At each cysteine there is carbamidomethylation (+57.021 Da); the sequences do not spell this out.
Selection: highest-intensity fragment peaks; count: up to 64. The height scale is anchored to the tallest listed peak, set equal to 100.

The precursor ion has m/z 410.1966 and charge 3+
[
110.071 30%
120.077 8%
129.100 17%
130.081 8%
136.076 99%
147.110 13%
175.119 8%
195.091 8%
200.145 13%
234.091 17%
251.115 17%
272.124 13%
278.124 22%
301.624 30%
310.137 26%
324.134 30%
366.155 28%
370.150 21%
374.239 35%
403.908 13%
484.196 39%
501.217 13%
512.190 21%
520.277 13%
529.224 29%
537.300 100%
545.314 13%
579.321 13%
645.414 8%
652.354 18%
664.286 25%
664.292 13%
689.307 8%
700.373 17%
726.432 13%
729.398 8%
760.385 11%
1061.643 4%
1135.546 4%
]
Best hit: GGHNYYYNLK (probable, 90%)
Modified residues: none | Elemental formula: C57H77N15O16 | Measured neutral mass: 1227.568 Da | Order not shown by the fragments: G1-N4, N8-K10
Assigned peaks: imm. H = 110.071, imm. Y = 136.076, internal GH = 195.091, b(4) = 366.155, y(3) = 374.239, b(5)-NH3 = 512.190, y(4)-NH3 = 520.277, b(5) = 529.224, y(4) = 537.300, y(5) = 700.373

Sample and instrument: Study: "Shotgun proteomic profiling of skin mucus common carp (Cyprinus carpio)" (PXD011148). This sample is of Cyprinus carpio origin. Sample conditions: material: skin mucus; treatment: Ichthyophthirius multifiliis exposure by cohabitation; time: 9 days post-exposure; group: exposed 9 days. Proteolysis: trypsin. What were the spectra measured on? TripleTOF 5600.